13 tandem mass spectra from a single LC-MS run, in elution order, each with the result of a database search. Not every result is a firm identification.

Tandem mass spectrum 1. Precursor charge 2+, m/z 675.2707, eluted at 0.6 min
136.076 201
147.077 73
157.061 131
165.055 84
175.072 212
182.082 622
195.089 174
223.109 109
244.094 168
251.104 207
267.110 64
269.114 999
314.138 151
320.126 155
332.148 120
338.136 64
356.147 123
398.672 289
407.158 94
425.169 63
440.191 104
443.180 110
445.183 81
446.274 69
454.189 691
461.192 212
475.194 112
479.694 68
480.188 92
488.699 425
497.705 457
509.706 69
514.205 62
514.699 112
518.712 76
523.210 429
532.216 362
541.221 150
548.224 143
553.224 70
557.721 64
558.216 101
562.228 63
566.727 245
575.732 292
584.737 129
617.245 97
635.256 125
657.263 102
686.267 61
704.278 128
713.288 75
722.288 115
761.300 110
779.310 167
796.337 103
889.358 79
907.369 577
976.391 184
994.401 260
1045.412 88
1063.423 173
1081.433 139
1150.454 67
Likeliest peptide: GHHESSSGQSSSY 99%
Modified residues: none
Measured neutral mass: 1348.527 Da
Fragment annotation:
imm. Y 136.076
int SS-CO 147.077
int SS-H2O 157.061
int SS 175.072
y_1 182.082
b_2 195.089
y_2-H2O 251.104
int HE 267.110
y_2 269.114
b_3-H2O 314.138
b_3 332.148
y_3-H2O 338.136
y_3 356.147
y_4-H2O 425.169
y_4 443.180
b_9-H2O^2 445.183
b_9^2 454.189
b_4 461.192
b_10-H2O^2 488.699
b_10^2 497.705
b_11-H2O^2 532.216
b_11^2 541.221
b_5 548.224
y_5-H2O 553.224
b_12-H2O^2 575.732
b_12^2 584.737
b_6-H2O 617.245
b_6 635.256
b_7-H2O 704.278
b_7 722.288
b_8-H2O 761.300
b_8 779.310
y_9 889.358
b_9 907.369
b_10-H2O 976.391
b_10 994.401
b_11-H2O 1063.423
b_11 1081.433
b_12-H2O 1150.454

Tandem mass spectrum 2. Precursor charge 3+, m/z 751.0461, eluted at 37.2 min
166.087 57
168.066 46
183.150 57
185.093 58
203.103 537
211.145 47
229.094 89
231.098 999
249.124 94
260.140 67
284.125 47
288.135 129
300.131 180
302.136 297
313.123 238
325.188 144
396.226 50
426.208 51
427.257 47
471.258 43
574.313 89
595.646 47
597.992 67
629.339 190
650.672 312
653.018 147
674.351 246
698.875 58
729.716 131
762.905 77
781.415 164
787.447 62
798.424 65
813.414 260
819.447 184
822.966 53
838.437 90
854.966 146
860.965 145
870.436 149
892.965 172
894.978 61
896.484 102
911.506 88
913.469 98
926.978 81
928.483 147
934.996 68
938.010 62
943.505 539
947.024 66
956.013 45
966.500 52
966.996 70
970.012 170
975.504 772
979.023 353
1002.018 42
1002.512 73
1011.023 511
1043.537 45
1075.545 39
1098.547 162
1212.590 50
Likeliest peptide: TEAPLNPKANREKM[+15.9949]TQIM[+15.9949]F 99%
Modified residues: oxidation on M14 and oxidation on M18
Measured neutral mass: 2250.116 Da
Fragment annotation:
y_1 166.087
int PL-CO 183.150
a_2 203.103
int PL 211.145
b_2 231.098
y_2-CH4SO 249.124
b_3-H2O 284.125
b_3 302.136
y_2 313.123
int PLN 325.188
int APLN 396.226
y_3 426.208
y_16^3 650.672
y_17^3 674.351
precursor-CH4SO^3 729.716
y_13-CH4SO^2 781.415
y_13^2 813.414
y_14-CH4SO^2 838.437
y_14^2 870.436
y_15-CH4SO^2 894.978
b_16^2 913.469
y_15^2 926.978
y_16-CH4SO^2 943.505
y_16-H2O^2 966.500
y_16-NH3^2 966.996
b_17^2 970.012
y_16^2 975.504
y_17-CH4SO^2 979.023
y_17-H2O^2 1002.018
y_17-NH3^2 1002.512
y_17^2 1011.023
b_18^2 1043.537
y_18^2 1075.545

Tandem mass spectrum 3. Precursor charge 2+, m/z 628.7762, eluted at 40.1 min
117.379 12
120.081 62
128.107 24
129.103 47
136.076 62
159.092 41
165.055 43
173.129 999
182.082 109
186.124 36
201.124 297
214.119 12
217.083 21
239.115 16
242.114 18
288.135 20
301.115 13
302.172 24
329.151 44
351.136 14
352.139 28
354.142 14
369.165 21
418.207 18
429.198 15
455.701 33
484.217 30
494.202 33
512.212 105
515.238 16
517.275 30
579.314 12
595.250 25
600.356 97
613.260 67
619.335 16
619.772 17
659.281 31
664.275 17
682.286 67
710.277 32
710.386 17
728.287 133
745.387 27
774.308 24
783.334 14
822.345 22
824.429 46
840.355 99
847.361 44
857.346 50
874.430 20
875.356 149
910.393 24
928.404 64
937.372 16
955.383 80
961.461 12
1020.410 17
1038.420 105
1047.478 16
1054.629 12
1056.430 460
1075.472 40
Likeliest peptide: TVTDGTHTDFY 99%
Modified residues: none
Measured neutral mass: 1255.538 Da
Fragment annotation:
imm. F 120.081
imm. Y 136.076
a_2 173.129
y_1 182.082
b_2 201.124
int TD 217.083
int TH 239.115
b_3 302.172
y_2 329.151
int HTD 354.142
b_9-H2O^2 455.701
precursor-H2O^2 619.772
y_5-H2O 664.275
y_5 682.286
y_6 783.334
y_7-H2O 822.345
y_7 840.355
b_9-H2O 910.393
b_9 928.404
y_8-H2O 937.372
y_8 955.383
y_9-H2O 1038.420
a_10 1047.478
y_9 1056.430
b_10 1075.472

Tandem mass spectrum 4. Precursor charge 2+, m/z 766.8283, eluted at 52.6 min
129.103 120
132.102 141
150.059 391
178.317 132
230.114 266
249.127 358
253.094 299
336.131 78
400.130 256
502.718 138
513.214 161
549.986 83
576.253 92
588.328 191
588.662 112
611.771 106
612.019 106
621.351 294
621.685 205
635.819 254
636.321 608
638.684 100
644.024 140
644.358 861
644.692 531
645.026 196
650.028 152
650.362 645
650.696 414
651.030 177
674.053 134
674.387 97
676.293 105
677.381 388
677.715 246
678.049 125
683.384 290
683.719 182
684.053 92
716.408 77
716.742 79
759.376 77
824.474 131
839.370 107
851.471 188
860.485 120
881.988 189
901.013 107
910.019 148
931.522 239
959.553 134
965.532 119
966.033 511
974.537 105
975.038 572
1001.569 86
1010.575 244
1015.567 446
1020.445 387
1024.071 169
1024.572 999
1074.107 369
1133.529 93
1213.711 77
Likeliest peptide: DHM[+15.9949]LPGAEHFAEY 90%
Modified residues: oxidation on M3
Measured neutral mass: 1531.642 Da
Fragment annotation:
b_2 253.094
b_3-CH4SO 336.131
b_3 400.130
b_9^2 502.718
b_4 513.214
b_10^2 576.253
b_11^2 611.771
b_12^2 676.293
y_9 1020.445
y_10 1133.529

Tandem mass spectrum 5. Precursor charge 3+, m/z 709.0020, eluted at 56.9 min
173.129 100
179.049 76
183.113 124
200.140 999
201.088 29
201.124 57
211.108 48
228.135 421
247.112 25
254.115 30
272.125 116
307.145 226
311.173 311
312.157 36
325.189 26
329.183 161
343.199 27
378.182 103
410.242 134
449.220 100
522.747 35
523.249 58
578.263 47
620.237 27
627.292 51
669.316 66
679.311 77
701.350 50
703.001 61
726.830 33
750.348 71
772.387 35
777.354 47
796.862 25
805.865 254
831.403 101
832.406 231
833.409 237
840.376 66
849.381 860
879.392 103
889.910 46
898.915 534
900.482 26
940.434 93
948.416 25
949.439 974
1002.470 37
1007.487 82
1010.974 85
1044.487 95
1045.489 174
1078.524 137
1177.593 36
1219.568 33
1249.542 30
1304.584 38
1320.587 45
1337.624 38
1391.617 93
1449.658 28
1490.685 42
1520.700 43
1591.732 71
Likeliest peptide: TVSGTDC[+57.0215]VAKEATEAAKC[+57.0215]NL 90%
Modified residues: carbamidomethylation on C7 and carbamidomethylation on C18
Measured neutral mass: 2123.984 Da
Fragment annotation:
a_2 173.129
b_2-H2O 183.113
b_2 201.124
y_2-H2O 228.135
precursor-H2O^3 703.001
b_18^2 940.434
b_12 1219.568
b_14 1449.658
b_15 1520.700
b_16 1591.732

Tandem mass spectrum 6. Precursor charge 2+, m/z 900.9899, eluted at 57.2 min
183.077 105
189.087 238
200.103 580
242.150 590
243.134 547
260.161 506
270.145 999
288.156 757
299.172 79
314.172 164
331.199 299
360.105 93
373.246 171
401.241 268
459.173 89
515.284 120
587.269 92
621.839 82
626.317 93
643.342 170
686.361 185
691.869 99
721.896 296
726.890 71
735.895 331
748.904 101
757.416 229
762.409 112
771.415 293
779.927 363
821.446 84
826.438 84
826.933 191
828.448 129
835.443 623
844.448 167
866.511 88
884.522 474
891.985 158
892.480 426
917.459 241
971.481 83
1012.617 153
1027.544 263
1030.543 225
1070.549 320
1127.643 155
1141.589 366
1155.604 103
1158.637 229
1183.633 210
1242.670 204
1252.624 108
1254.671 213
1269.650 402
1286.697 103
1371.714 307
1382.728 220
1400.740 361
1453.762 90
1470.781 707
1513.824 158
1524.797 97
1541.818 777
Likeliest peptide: TSVINQKLKDDEVAQL 99%
Modified residues: none
Measured neutral mass: 1799.965 Da
Fragment annotation:
b_2 189.087
int AQ 200.103
y_2-H2O 242.150
y_2-NH3 243.134
y_2 260.161
b_3-H2O 270.145
b_3 288.156
int VAQ 299.172
y_3-NH3 314.172
y_3 331.199
int DDE 360.105
a_4 373.246
b_4 401.241
int DDEV 459.173
b_5 515.284
b_11^2 621.839
b_6-NH3 626.317
b_6 643.342
b_12^2 686.361
y_12-H2O^2 691.869
b_13-H2O^2 726.890
b_13^2 735.895
y_13-NH3^2 748.904
y_13^2 757.416
b_14-H2O^2 762.409
b_14^2 771.415
b_15-H2O^2 826.438
b_15-NH3^2 826.933
b_15^2 835.443
b_8-H2O 866.511
b_8 884.522
precursor-H2O^2 891.985
precursor-NH3^2 892.480
y_8 917.459
b_9 1012.617
y_9 1030.543
b_10 1127.643
y_10 1158.637
b_11 1242.670
y_11 1286.697
b_12 1371.714
y_12-H2O 1382.728
y_12 1400.740
b_13-NH3 1453.762
b_13 1470.781
y_13 1513.824
b_14-NH3 1524.797
b_14 1541.818

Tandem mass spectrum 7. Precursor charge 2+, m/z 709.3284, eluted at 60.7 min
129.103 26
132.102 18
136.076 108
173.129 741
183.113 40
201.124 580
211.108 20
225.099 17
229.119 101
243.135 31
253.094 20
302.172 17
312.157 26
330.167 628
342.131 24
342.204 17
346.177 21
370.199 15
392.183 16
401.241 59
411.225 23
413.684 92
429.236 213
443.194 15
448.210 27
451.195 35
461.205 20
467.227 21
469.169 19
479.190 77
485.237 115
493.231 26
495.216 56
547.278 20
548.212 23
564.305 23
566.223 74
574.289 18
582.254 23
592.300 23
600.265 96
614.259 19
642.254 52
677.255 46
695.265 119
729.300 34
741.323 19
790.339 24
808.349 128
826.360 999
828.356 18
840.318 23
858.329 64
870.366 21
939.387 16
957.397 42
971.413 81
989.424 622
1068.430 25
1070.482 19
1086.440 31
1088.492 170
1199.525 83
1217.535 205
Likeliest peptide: SIEVYPEDHSEL 99%
Modified residues: none
Measured neutral mass: 1416.642 Da
Fragment annotation:
y_1 132.102
imm. Y 136.076
a_2 173.129
b_2-H2O 183.113
b_2 201.124
int EV-H2O 211.108
int HS 225.099
int EV 229.119
y_2-H2O 243.135
int DH 253.094
a_3 302.172
b_3-H2O 312.157
b_3 330.167
int PED 342.131
int IEV 342.204
int EVY 392.183
a_4 401.241
b_4-H2O 411.225
y_7^2 413.684
b_4 429.236
y_4-H2O 467.227
int EDHS 469.169
int PEDH 479.190
y_4 485.237
y_8^2 495.216
a_5 564.305
int PEDHS 566.223
b_5-H2O 574.289
y_5-H2O 582.254
b_5 592.300
y_5 600.265
int PEDHSE 695.265
y_7-H2O 808.349
y_7 826.360
y_8-H2O 971.413
y_8 989.424
b_9 1070.482
y_9 1088.492
y_10-H2O 1199.525
y_10 1217.535

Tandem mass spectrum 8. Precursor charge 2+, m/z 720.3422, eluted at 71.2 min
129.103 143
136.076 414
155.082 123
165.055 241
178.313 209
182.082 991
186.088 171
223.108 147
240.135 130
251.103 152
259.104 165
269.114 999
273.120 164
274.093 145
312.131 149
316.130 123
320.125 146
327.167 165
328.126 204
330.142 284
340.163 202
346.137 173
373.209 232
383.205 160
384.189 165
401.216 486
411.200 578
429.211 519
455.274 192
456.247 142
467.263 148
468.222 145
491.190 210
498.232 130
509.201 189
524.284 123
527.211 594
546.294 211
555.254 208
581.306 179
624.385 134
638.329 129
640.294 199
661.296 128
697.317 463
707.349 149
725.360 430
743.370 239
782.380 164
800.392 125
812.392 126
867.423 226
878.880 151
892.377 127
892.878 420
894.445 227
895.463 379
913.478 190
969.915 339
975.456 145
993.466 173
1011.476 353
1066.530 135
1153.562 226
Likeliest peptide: GGASGVGSGLGLGGGSSY 99%
Modified residues: none
Measured neutral mass: 1438.670 Da
Fragment annotation:
imm. Y 136.076
y_1 182.082
b_3 186.088
y_2-H2O 251.103
int GGGS 259.104
y_2 269.114
b_4 273.120
b_5-H2O 312.131
b_5 330.142
a_6 401.216
b_6-H2O 411.200
b_6 429.211
b_7-H2O 468.222
y_6-H2O 509.201
y_6 527.211
b_8-H2O 555.254
y_7 640.294
y_8 697.317
b_10-H2O 725.360
b_10 743.370
b_11-H2O 782.380
b_11 800.392
y_10 867.423
b_12-H2O 895.463
b_12 913.478
y_12-H2O 993.466
y_12 1011.476
b_15-H2O 1066.530
b_16-H2O 1153.562

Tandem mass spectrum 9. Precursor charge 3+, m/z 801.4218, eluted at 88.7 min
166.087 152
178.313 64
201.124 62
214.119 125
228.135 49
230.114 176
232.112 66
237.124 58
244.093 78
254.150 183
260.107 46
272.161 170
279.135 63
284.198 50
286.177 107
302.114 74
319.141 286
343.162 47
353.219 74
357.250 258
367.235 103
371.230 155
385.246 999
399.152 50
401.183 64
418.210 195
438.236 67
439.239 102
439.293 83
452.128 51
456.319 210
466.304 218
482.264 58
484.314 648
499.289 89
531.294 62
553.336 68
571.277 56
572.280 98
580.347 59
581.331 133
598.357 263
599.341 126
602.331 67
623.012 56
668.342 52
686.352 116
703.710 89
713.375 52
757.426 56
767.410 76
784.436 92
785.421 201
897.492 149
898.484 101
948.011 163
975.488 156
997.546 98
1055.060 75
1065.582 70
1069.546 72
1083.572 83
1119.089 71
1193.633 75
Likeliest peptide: [+42.0106]-ASGNARIGKPAPDFKATAVVDGAF 80%; else ASGNARIGK[+42.0106]PAPDFKATAVVDGAF 10%
Measured neutral mass: 2401.244 Da
Fragment annotation, taking the likeliest candidate:
y_1 166.087
a_3 230.114
y_2 237.124
b_9 897.492
b_18^2 898.484
b_19^2 948.011
b_20^2 997.546
b_21^2 1055.060
b_11 1065.582
b_22^2 1083.572
b_23^2 1119.089

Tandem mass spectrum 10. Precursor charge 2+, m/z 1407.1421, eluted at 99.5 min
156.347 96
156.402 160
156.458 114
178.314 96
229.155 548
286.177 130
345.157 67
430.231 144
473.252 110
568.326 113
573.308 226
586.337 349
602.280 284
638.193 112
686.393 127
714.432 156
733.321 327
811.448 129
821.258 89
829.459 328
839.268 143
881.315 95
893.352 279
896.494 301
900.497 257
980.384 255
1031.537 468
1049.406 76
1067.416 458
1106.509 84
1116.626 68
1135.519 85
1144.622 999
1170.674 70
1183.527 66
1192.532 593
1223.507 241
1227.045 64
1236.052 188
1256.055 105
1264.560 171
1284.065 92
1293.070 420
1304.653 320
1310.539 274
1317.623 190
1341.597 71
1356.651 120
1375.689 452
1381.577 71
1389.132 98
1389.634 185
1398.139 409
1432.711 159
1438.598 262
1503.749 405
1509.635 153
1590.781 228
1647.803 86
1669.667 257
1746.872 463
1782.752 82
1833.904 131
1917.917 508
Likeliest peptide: WGTKIKDAMIC[+57.0215]AGASGVSSC[+57.0215]MGDSGGPL 98%
Modified residues: carbamidomethylation on C11 and carbamidomethylation on C20
Measured neutral mass: 2812.270 Da
Fragment annotation:
y_2 229.155
y_3 286.177
b_3 345.157
y_5 430.231
b_4 473.252
b_5-H2O 568.326
b_5 586.337
y_7 602.280
b_6 714.432
y_8 733.321
b_7-H2O 811.448
b_7 829.459
y_9 893.352
b_8 900.497
y_10 980.384
b_9 1031.537
y_11-H2O 1049.406
y_11 1067.416
b_21^2 1106.509
a_10 1116.626
b_10 1144.622
b_23-H2O^2 1183.527
b_23^2 1192.532
y_13 1223.507
b_24-H2O^2 1227.045
b_24^2 1236.052
b_25-NH3^2 1256.055
b_25^2 1264.560
b_26-H2O^2 1284.065
b_26^2 1293.070
b_11 1304.653
y_14 1310.539
b_27^2 1341.597
b_12 1375.689
y_15 1381.577
precursor-H2O^2 1398.139
b_13 1432.711
y_16 1438.598
b_14 1503.749
y_17 1509.635
b_15 1590.781
b_16 1647.803
y_18 1669.667
b_17 1746.872
y_19 1782.752
b_18 1833.904

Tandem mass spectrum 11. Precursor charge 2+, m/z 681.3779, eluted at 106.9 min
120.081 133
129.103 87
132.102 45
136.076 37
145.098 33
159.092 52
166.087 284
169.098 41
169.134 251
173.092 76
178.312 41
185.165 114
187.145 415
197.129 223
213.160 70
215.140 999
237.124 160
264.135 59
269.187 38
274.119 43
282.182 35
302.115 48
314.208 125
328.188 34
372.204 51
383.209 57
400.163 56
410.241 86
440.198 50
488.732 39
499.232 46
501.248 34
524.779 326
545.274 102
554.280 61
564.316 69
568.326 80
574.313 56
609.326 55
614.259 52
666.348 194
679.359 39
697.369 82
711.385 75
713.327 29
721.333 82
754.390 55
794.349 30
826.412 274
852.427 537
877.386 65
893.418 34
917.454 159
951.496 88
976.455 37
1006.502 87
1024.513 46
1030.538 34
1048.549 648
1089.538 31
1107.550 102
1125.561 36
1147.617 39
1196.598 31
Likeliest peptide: TLVPVWGKEGYL 99%
Modified residues: none
Measured neutral mass: 1360.741 Da
Fragment annotation:
y_1 132.102
imm. Y 136.076
imm. W 159.092
int LV-CO 185.165
a_2 187.145
b_2-H2O 197.129
int LV 213.160
b_2 215.140
b_3 314.208
int WGK 372.204
int PVW 383.209
int WGKE 501.248
y_9^2 524.779
int PVWGK 568.326
y_10^2 574.313
y_5 609.326
y_6 666.348
int PVWGKE 697.369
y_7 852.427
y_8 951.496
y_9-H2O 1030.538
y_9 1048.549
y_10 1147.617

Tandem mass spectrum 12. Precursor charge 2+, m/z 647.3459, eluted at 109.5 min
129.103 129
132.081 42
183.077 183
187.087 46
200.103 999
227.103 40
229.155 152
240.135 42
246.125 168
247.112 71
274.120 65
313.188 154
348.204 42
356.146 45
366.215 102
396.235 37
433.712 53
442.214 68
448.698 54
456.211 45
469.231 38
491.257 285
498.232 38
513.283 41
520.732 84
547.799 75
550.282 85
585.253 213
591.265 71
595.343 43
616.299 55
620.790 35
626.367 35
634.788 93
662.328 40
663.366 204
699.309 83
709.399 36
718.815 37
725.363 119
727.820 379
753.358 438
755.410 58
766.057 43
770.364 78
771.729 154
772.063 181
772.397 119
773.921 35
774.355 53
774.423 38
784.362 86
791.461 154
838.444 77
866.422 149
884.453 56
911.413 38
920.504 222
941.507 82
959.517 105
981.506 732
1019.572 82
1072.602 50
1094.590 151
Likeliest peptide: AQLPEELFHPL 99%
Modified residues: none
Measured neutral mass: 1292.677 Da
Fragment annotation:
b_2-NH3 183.077
b_2 200.103
y_2 229.155
b_3 313.188
y_3-H2O 348.204
int PEE 356.146
y_3 366.215
int LPEE 469.231
y_8^2 491.257
y_4 513.283
y_9^2 547.799
int PEELF 616.299
y_5 626.367
int PEELFH 753.358
y_6 755.410
y_7 884.453
y_8 981.506
y_9 1094.590

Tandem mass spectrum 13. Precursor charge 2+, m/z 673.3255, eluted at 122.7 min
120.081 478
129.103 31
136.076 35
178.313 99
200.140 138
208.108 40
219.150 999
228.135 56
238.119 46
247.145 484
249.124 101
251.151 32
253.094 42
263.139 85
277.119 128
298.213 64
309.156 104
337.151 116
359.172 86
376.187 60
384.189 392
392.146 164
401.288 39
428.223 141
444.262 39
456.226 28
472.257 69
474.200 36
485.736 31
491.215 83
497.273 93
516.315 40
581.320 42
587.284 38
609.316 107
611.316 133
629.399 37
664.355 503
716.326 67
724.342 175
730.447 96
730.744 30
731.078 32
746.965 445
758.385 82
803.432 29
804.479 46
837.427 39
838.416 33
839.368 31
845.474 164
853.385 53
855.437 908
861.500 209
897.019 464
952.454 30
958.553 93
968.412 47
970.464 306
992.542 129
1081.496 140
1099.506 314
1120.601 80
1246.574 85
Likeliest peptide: VFEDPFNIHDL 99%
Modified residues: none
Measured neutral mass: 1344.636 Da
Fragment annotation:
imm. F 120.081
int NI-CO 200.140
a_2 219.150
int NI 228.135
b_2 247.145
int FE-CO 249.124
int IH 251.151
int HD 253.094
int FE 277.119
int PFN 359.172
b_3 376.187
y_3 384.189
int FED 392.146
y_7^2 428.223
int PFNI 472.257
int DPFN 474.200
y_8^2 485.736
b_4 491.215
y_4 497.273
int PFNIH 609.316
y_5 611.316
int PFNIHD 724.342
y_6 758.385
y_7-H2O 837.427
y_7-NH3 838.416
y_7 855.437
y_8-H2O 952.454
y_8 970.464
y_10 1246.574

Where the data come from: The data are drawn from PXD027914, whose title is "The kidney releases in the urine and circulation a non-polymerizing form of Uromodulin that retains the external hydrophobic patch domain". This one is from Homo sapiens. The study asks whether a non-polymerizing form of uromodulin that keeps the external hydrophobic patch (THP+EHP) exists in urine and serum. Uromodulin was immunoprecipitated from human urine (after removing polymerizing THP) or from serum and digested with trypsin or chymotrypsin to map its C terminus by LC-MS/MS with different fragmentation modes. Sample details: method: Orbitrap Fusion Lumos, chymotrypsin digest, EThcD. Proteolytic enzyme: chymotrypsin. Dissociation method: HCD.